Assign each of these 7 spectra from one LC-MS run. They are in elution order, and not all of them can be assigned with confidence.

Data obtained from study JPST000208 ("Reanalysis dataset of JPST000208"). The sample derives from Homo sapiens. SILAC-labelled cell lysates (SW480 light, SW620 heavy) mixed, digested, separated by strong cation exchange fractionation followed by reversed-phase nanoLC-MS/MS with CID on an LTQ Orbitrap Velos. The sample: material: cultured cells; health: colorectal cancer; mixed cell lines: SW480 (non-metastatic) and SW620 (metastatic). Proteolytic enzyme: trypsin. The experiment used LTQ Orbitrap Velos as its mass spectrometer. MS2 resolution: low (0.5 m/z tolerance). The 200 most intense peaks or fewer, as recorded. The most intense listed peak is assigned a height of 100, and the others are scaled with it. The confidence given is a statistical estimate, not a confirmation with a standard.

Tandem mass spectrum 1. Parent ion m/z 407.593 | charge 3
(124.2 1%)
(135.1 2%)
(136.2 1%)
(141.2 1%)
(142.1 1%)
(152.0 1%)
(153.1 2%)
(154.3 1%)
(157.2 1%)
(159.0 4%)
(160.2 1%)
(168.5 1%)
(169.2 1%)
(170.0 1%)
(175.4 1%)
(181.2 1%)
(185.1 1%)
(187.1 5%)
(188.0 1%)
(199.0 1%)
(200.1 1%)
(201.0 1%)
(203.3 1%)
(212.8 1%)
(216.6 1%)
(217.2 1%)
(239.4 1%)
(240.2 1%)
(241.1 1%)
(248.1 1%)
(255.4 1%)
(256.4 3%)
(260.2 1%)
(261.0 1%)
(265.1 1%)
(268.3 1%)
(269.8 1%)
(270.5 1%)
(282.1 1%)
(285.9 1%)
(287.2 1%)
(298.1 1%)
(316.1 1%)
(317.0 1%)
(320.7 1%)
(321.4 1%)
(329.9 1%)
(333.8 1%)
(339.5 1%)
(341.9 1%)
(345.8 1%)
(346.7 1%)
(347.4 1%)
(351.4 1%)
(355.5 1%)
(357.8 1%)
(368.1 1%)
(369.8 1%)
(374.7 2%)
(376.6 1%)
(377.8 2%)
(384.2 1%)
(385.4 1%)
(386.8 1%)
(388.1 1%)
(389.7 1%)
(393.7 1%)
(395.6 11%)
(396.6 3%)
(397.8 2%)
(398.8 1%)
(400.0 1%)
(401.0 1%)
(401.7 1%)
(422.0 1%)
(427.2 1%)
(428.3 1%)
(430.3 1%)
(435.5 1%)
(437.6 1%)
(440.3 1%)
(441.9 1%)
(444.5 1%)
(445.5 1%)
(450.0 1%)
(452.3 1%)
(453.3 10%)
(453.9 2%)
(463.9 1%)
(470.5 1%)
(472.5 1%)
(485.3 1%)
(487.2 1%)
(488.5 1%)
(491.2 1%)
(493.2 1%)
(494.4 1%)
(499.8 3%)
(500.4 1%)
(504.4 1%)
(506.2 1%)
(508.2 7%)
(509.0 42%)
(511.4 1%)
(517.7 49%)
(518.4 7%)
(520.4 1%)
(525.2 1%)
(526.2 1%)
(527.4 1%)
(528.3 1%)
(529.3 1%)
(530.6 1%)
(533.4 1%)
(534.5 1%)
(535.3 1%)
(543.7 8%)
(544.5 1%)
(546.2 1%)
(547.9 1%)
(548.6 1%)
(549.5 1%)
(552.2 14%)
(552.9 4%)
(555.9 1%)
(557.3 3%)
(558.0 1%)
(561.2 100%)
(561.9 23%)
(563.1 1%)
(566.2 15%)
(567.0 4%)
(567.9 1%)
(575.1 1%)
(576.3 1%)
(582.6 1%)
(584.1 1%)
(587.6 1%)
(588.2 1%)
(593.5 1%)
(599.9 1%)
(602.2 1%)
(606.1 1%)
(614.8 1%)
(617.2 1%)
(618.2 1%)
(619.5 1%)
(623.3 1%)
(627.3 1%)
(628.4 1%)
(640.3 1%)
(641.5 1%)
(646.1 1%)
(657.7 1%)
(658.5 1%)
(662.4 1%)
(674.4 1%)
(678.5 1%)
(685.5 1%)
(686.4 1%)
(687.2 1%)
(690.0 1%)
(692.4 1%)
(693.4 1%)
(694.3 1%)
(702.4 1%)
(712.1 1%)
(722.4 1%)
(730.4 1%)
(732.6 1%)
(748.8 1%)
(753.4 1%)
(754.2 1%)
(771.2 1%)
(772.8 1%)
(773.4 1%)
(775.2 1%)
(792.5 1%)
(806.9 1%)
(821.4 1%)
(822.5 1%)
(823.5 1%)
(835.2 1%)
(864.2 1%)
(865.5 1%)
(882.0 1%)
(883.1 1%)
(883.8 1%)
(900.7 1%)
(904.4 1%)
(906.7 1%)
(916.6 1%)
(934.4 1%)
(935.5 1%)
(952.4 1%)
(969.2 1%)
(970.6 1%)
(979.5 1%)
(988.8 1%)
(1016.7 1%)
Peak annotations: nothing assigned
Likeliest peptide: not identified
Neutral mass: 1219.757 Da

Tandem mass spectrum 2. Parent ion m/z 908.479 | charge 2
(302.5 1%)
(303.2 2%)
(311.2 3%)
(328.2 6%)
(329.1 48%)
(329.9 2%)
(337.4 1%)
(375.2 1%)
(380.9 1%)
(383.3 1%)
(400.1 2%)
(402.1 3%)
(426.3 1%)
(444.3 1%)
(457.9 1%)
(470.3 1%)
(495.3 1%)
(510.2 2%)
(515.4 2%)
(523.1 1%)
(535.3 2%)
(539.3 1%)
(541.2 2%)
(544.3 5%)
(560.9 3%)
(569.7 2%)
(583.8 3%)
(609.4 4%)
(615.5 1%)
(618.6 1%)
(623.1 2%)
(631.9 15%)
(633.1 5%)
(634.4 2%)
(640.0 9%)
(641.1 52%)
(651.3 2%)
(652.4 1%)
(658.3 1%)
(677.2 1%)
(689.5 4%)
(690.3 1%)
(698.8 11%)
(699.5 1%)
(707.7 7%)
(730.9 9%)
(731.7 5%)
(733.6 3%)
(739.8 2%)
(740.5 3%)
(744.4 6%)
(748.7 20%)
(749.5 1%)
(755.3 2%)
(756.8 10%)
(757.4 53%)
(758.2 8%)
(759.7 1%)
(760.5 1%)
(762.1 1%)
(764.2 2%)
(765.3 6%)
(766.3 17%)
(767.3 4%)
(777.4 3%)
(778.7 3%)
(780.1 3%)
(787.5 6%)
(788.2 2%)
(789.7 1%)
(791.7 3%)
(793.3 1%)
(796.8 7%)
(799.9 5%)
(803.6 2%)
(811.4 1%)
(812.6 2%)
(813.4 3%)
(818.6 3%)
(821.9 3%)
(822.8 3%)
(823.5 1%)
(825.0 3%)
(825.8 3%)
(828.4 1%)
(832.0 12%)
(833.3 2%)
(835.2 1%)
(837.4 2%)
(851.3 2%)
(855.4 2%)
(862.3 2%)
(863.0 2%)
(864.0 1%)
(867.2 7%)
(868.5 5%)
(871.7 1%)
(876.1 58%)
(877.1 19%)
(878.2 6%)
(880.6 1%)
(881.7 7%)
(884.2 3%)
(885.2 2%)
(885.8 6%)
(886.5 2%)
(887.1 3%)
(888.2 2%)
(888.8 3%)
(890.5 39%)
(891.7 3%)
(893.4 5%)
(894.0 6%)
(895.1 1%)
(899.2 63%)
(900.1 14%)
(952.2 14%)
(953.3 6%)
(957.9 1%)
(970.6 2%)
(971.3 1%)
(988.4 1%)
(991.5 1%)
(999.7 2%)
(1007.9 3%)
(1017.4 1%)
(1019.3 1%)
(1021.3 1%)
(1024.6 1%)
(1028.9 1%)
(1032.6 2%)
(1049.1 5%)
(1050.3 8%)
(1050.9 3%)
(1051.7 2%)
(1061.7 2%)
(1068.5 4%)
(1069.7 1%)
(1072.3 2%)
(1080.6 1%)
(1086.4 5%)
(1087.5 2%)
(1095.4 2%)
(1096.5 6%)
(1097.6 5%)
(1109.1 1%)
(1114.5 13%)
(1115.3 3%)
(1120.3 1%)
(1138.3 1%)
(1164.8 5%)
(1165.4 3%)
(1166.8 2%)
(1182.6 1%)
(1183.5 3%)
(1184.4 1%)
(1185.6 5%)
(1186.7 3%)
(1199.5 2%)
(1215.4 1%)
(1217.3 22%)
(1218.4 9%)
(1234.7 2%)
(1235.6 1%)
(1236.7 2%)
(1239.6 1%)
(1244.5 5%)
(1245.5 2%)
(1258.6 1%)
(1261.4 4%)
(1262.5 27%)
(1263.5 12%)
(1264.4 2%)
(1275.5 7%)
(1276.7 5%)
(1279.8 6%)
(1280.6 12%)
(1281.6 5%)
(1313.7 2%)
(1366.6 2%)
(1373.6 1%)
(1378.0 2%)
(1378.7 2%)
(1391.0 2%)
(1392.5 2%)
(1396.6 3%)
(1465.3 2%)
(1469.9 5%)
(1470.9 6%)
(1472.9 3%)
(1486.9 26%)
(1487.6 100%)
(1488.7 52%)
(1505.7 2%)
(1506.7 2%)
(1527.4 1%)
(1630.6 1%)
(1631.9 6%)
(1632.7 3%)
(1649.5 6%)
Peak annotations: nothing assigned
Likeliest peptide: no confident match
Neutral mass: 1814.943 Da

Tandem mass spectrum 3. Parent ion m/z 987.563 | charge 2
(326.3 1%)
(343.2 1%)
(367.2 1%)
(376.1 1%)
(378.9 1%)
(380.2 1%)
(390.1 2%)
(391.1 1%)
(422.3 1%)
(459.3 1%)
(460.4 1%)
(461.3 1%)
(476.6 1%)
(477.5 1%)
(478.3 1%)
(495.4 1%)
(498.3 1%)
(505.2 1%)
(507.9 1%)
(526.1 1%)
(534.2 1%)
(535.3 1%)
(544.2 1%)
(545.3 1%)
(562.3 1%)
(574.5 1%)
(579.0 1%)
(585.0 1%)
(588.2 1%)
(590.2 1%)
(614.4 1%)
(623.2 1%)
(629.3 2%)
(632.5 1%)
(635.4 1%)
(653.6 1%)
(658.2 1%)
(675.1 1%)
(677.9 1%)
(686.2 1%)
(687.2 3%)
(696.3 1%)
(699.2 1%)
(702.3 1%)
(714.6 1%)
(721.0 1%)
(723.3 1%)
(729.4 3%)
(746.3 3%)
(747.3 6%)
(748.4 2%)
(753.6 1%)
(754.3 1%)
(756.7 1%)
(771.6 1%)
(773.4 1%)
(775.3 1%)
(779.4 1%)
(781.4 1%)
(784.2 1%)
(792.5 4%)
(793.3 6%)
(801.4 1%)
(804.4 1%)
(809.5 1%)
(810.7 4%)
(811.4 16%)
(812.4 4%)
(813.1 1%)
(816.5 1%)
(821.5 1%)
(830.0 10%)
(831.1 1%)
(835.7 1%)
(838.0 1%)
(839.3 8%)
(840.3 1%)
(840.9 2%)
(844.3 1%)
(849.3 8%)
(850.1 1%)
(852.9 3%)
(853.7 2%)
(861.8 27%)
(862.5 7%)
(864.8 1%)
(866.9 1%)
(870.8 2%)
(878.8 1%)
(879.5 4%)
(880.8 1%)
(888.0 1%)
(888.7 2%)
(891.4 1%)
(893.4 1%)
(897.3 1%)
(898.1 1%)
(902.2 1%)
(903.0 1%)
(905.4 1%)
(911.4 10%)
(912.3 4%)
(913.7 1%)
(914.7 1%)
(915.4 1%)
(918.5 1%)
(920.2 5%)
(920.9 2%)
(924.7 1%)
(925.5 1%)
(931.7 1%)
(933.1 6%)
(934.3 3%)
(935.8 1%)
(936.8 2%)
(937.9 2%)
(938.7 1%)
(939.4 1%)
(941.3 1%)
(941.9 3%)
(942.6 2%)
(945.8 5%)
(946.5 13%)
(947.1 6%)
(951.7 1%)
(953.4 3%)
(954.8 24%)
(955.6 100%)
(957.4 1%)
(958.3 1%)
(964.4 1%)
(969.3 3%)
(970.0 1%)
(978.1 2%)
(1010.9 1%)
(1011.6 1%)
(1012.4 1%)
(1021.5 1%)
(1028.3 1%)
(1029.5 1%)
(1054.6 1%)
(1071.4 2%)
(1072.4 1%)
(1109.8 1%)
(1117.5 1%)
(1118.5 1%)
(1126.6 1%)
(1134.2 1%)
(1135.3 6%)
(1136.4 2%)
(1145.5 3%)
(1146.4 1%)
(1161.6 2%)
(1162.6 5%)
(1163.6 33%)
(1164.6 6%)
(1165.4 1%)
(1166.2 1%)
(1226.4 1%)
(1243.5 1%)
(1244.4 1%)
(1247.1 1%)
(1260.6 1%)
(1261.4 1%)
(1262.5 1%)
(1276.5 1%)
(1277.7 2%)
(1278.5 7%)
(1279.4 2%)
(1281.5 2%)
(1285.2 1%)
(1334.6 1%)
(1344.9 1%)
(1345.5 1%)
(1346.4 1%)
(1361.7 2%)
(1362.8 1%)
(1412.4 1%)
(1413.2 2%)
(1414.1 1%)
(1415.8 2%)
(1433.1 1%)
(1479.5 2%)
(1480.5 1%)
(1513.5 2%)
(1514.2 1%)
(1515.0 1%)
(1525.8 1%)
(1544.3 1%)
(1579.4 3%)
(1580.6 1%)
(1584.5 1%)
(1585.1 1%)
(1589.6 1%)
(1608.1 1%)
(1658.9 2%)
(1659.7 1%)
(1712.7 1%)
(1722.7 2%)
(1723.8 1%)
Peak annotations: nothing assigned
Likeliest peptide: not identified
Neutral mass: 1973.111 Da

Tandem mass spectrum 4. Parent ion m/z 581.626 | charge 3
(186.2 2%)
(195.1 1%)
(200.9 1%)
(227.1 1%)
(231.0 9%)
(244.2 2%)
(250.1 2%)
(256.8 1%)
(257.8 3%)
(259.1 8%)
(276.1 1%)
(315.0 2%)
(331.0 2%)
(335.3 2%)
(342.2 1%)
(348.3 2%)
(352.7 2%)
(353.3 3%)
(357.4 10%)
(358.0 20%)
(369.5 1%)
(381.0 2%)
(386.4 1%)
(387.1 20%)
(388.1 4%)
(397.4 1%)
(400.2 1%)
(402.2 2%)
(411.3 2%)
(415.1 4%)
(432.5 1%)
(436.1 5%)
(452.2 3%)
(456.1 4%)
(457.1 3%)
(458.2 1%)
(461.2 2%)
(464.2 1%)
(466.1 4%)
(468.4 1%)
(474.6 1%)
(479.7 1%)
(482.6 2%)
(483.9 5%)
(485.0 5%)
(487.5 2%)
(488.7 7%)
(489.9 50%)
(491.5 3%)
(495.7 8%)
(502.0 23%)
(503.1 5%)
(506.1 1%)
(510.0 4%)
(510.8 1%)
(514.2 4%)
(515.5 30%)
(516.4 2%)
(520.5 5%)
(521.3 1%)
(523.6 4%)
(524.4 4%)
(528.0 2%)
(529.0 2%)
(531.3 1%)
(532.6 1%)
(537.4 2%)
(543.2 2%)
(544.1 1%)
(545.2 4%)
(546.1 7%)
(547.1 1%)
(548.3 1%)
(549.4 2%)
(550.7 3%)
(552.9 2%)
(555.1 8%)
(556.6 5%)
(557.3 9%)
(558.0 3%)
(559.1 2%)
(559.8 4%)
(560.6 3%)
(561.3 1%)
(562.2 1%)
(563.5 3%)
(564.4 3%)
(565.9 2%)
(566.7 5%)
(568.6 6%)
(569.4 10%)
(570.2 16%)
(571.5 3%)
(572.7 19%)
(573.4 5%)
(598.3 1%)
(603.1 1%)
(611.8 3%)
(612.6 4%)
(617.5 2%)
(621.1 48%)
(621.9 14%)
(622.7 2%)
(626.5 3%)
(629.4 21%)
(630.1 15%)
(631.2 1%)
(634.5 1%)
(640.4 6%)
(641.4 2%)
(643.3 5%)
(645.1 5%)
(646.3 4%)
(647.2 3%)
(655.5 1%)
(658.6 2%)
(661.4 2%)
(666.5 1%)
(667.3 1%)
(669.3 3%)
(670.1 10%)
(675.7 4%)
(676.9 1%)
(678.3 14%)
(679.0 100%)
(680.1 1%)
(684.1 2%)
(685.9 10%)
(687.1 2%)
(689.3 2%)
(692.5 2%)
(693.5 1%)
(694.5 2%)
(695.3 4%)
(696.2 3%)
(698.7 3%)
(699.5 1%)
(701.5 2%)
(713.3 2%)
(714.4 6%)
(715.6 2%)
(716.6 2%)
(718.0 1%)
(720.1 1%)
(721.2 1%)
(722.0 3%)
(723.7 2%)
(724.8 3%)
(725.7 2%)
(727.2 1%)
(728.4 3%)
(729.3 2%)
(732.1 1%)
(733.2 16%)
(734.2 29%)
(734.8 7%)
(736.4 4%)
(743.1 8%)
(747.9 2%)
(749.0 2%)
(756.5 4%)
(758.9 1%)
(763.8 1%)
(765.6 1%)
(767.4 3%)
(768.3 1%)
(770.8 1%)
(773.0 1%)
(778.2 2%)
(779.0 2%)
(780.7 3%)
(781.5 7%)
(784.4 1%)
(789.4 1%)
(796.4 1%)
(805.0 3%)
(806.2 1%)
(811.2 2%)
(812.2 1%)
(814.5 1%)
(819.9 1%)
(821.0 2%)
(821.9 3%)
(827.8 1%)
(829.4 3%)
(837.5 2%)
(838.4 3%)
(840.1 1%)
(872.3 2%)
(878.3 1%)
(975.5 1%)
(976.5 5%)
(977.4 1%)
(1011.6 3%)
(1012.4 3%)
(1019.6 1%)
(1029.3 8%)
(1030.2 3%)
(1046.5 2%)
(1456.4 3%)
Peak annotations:
ion	m/z
y5	515.5
y6	629.4
y7	716.6
y8 2+	387.1
y11 2+	572.7
b3	452.2
b5	670.1
y5 isotope	516.4
Likeliest peptide: KWHM[+15.9949]AYHGSNVAAVR (60%)
Neutral mass: 1741.856 Da

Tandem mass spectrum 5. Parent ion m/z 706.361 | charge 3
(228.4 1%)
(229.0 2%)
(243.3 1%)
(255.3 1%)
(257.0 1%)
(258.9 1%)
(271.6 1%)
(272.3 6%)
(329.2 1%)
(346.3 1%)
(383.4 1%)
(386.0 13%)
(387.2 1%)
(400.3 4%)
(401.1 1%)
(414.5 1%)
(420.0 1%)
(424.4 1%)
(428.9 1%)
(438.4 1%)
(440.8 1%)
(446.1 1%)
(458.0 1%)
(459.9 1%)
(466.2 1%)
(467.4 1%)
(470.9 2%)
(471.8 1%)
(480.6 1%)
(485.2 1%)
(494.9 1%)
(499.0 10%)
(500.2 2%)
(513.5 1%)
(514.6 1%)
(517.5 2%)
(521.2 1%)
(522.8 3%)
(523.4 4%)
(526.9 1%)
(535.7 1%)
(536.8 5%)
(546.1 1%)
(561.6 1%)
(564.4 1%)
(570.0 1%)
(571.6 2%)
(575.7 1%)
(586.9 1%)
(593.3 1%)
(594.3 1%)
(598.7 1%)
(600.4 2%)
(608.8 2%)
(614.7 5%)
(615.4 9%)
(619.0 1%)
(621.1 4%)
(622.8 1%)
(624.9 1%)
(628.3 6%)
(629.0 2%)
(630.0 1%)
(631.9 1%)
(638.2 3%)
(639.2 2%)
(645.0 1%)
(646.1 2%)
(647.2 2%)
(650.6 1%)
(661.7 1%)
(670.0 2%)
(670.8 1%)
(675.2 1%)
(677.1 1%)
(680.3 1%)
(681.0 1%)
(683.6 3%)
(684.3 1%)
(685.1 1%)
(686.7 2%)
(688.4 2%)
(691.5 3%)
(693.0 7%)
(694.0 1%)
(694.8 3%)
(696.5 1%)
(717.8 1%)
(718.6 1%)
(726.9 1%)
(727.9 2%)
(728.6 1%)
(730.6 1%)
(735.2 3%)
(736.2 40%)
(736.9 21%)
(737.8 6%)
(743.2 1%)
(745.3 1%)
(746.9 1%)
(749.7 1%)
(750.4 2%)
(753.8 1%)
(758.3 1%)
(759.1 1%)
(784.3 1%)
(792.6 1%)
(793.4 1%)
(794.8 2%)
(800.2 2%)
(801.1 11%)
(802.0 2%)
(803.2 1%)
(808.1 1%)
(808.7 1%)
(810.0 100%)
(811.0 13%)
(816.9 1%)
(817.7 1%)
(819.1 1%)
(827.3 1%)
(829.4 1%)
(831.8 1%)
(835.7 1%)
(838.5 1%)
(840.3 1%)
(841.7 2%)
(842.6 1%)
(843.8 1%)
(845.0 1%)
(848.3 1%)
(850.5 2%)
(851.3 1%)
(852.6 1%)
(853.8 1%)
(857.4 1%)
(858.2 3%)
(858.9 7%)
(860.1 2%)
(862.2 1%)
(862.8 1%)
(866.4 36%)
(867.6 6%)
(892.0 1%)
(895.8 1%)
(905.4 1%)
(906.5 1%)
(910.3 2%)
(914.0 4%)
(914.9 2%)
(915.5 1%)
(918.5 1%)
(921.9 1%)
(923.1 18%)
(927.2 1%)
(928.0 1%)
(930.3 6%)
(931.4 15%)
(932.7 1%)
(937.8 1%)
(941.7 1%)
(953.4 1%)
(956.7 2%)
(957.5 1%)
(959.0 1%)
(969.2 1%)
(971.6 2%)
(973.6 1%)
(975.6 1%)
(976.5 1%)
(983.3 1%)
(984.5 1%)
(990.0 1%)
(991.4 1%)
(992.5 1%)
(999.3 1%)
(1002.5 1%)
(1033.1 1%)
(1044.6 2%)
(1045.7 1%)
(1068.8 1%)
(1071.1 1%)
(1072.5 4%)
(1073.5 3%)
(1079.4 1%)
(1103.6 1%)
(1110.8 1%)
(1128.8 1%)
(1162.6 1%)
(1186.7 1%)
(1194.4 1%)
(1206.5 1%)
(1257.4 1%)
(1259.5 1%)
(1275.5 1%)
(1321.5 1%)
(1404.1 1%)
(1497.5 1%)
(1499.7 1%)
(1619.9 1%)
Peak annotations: nothing assigned
Likeliest peptide: no reliable match
Neutral mass: 2116.061 Da

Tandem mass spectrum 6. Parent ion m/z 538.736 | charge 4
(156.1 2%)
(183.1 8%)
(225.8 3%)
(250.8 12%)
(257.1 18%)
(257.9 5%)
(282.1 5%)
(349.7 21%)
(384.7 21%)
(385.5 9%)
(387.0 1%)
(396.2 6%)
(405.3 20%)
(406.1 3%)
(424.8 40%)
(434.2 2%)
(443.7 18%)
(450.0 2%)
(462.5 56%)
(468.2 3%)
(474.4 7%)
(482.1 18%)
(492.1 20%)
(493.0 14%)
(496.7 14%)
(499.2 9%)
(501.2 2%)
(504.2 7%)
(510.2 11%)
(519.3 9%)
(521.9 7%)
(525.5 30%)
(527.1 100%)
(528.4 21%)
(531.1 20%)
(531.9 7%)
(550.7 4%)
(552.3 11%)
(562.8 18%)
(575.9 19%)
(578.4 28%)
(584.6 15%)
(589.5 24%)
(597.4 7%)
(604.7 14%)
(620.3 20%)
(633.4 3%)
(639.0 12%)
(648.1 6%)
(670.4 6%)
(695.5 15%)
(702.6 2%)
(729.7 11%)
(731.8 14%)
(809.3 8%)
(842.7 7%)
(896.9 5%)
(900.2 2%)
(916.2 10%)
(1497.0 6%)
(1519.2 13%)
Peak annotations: nothing assigned
Likeliest peptide: unassigned
Neutral mass: 2150.915 Da

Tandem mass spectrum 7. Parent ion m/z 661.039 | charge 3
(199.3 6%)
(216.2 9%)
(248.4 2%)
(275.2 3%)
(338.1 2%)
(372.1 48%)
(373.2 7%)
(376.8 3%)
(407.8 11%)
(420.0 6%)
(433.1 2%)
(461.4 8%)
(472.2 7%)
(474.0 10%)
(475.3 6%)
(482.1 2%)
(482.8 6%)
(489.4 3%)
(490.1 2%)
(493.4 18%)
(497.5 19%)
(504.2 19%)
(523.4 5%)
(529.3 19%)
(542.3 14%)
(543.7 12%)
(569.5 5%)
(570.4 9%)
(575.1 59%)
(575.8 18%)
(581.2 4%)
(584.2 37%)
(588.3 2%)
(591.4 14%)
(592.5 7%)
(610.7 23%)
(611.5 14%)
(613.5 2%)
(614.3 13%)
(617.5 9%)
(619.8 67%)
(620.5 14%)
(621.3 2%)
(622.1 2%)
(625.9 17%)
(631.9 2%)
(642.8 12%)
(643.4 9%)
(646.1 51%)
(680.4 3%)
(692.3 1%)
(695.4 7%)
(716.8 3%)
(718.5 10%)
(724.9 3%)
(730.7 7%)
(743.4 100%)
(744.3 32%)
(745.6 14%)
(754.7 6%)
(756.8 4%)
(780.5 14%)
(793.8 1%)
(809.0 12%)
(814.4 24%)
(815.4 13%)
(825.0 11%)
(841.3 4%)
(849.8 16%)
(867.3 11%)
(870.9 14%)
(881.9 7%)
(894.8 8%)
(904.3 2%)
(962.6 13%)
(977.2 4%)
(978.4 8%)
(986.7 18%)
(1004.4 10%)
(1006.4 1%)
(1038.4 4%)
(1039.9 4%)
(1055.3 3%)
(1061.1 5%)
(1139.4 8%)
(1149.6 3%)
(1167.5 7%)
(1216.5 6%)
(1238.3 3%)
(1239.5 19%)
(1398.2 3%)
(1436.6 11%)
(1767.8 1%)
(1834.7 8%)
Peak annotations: nothing assigned
Likeliest peptide: unidentified
Neutral mass: 1980.095 Da